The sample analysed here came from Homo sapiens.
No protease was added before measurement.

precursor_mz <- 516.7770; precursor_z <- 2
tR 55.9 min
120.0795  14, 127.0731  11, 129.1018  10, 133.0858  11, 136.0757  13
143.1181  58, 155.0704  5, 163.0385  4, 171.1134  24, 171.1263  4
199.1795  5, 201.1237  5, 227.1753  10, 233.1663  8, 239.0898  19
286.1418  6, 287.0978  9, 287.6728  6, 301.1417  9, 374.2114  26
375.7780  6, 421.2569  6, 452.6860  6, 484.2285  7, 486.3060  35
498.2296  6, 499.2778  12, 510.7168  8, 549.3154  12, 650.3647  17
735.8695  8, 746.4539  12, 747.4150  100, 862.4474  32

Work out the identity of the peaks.
- y3 +FRV, 421.2569
- y4 +Q, 549.3154
- y5 +T, 650.3647
- y6 +P, 747.4150
- y6^2, 374.2114
- y7 +D, 862.4474
- b2 +GL, 171.1134
- b3 +D, 286.1418
- a2, 143.1181
- imm. F, 120.0795

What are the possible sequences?
- GLDPTQFRV	high

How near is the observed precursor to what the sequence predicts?
The expected m/z is 516.7773, making the error -0.5 ppm.